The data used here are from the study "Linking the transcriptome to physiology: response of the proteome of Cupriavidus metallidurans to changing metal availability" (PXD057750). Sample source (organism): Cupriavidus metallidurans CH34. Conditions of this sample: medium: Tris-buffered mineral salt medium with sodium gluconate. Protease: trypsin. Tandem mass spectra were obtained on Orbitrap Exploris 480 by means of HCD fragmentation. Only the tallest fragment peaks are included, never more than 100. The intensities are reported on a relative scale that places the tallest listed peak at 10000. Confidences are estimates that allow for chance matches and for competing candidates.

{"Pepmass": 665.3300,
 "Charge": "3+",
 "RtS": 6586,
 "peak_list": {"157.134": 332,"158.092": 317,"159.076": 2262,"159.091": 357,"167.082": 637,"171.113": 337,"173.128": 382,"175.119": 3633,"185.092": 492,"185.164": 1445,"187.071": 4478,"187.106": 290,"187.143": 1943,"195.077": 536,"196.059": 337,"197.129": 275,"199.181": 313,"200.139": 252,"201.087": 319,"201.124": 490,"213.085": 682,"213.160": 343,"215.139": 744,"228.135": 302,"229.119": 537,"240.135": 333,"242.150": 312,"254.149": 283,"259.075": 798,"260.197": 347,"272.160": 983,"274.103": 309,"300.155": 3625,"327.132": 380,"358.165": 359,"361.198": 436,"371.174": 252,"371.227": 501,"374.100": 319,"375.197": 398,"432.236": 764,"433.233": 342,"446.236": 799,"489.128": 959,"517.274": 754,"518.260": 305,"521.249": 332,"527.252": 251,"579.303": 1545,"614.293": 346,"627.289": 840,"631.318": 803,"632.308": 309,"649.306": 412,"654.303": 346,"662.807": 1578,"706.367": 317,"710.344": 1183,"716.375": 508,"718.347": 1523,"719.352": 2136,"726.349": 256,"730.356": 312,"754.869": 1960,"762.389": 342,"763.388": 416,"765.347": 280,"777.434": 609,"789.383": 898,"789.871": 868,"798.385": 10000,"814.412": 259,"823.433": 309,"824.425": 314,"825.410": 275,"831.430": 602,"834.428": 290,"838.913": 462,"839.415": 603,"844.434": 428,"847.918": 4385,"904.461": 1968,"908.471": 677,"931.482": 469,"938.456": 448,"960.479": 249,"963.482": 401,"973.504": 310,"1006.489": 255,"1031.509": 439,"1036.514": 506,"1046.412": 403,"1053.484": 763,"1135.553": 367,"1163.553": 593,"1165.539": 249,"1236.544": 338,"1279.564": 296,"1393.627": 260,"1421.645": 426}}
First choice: GELVSAIAAEAELSNAAAER plus a sodium ion in place of a proton (+21.982 Da), site not determined [90%]
Observed mass: 1992.968 Da
Interpreted peaks: y1-NH3 158.09, a2 159.08, LS-CO internal 173.13, y1 175.12, LV-CO internal 185.16, b2 187.07, VS internal 187.11, AE internal 201.09, LS internal 201.12, LV internal 213.16, a3 272.16, b3 300.16, LVSA internal 371.23, y3 375.20, y4 446.24, y5 517.27, y6-NH3 614.29, y12 2+ 627.29, y6 631.32, y13 2+ 662.81, y14-H2O 2+ 710.34, y7 718.35, y14 2+ 719.35, y15 2+ 754.87, y16-H2O 2+ 789.38, y16-NH3 2+ 789.87, y16 2+ 798.39, y8-NH3 814.41, y8 831.43, y17-H2O 2+ 838.91, y17-H2O 2+ M+1 839.42, y17 2+ 847.92, y18 2+ 904.46, y9 960.48, b10 963.48, y10 1031.51, a12 1135.55, b12 1163.55, y12-NH3 1236.54